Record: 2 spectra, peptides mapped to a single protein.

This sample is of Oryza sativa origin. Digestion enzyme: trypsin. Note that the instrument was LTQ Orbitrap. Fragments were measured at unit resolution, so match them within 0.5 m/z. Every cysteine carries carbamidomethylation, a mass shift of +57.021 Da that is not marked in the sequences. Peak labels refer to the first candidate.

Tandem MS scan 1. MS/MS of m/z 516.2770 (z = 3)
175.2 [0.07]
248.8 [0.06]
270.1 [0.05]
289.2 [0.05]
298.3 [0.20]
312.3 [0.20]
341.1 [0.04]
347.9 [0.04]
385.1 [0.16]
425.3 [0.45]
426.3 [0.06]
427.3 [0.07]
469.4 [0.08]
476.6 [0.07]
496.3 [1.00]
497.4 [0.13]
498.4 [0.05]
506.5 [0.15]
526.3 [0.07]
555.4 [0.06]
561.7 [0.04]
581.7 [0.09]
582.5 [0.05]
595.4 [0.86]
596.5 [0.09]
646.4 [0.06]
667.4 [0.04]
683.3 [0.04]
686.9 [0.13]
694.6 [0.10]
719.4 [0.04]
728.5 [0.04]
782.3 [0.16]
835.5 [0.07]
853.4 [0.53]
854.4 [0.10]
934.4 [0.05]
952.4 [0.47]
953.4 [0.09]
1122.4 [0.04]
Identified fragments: 175.2 [y1+], 312.3 [y2+], 425.3 [y3+], 496.3 [y4+], 248.8 [y4++], 595.4 [y5+], 298.3 [y5++], 694.6 [y6+], 347.9 [y6++], 469.4 [y9++], 581.7 [y11++], 385.1 [b3+], 667.4 [b6+], 782.3 [b7+], 853.4 [b8+], 427.3 [b8++], 952.4 [b9+], 476.6 [b9++], 526.3 [b10++], 561.7 [b11++], 686.9 [b13++], 835.5 [b8-H2O+], 426.3 [y3+ M+1], 497.4 [y4+ M+1], 596.5 [y5+ M+1], 854.4 [b8+ M+1], 953.4 [b9+ M+1]
Top candidate: (pyro)-QLCKPGDAVVALHR (99%)

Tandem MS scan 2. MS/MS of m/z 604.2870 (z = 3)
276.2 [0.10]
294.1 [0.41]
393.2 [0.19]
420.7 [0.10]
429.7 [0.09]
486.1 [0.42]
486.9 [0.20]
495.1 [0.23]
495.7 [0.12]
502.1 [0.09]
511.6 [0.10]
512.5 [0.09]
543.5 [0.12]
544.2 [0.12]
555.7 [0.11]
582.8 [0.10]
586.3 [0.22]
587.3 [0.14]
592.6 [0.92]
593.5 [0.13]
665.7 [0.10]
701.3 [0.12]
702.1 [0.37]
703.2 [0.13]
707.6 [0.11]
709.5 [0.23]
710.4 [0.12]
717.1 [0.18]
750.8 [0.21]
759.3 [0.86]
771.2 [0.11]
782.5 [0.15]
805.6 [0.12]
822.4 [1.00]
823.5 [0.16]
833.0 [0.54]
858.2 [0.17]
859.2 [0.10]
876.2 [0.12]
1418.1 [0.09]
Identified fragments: 294.1 [y2+], 393.2 [y3+], 822.4 [y7+], 511.6 [y9++], 555.7 [y10++], 502.1 [b4+], 702.1 [b6+], 876.2 [b8+], 495.1 [b9++], 759.3 [b14++], 833.0 [b15++], 276.2 [y2-H2O+], 771.2 [b7-H2O+], 429.7 [b8-H2O++], 486.1 [b9-H2O++], 703.2 [b6+ M+1], 823.5 [y7+ M+1]
Top candidate: ICVEAESSLDNEAVFK (99%)

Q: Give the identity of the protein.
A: Pyruvate kinase (Os04g0677500, Q0J908).

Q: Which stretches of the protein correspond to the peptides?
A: ICVEAESSLDNEAVFK (352-367), QLCKPGDAVVALHR (485-498).

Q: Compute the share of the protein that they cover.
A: They cover 6% of the protein, 30 of its 511 residues.